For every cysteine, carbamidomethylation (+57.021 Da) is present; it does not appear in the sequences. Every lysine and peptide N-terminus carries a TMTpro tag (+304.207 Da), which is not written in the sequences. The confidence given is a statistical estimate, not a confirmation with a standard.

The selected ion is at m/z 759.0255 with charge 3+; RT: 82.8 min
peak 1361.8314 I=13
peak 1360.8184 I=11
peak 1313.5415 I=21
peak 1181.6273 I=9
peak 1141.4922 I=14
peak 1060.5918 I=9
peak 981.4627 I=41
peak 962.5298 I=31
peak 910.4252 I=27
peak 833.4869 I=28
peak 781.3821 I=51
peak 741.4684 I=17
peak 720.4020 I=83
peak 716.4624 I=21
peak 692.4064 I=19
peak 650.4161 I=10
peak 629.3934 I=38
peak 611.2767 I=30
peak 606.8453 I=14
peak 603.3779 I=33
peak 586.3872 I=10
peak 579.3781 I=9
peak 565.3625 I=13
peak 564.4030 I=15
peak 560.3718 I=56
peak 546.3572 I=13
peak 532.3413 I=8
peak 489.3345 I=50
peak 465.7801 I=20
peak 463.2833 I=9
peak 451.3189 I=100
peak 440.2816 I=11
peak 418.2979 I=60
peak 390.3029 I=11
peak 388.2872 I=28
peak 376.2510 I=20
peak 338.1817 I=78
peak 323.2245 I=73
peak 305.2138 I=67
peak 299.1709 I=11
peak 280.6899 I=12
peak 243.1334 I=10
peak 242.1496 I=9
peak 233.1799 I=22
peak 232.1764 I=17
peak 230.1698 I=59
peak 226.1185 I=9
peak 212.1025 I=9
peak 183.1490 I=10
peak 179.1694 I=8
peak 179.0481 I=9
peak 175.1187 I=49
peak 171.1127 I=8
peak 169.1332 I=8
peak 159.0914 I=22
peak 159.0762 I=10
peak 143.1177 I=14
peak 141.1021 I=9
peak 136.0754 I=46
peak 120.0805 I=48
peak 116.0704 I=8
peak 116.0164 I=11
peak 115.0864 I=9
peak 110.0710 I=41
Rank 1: LAACLEGN[+0.9840]CAEGLGTN[+0.9840]YR
Confidence: good
Elemental formula: C88[13C]7H152N24[15N]2O34S2
Source protein: Prothrombin (F2, P00734)
Position in protein: 100-117
Protein's organism: Homo sapiens
Stretches of unproven order: G7-N8, G12-L13, G14-N16
Fragment assignments:
| m/z | ion |
|---|---|
| 175.12 | y1 |
| 338.18 | y2 |
| 611.28 | y5 |
| 781.38 | y7 |
| 910.43 | y8 |
| 981.46 | y9 |
| 1141.49 | y10 |
| 1313.54 | y12 |
| 418.30 | b1 |
| 489.33 | b2 |
| 560.37 | b3 |
| 720.40 | b4 |
| 833.49 | b5 |
| 962.53 | b6 |
| 390.30 | a1 |
| 692.41 | a4 |
| 143.12 | GL-28 internal |
| 159.08 | GT internal |
| 171.11 | GL internal |
| 243.13 | LE internal |
| 136.08 | imm. Y |
| 305.21 | intact tag |

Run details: Biological source: Homo sapiens. The peptides result from digestion with trypsin. Fragmentation by HCD; spectra measured on Orbitrap Exploris 480.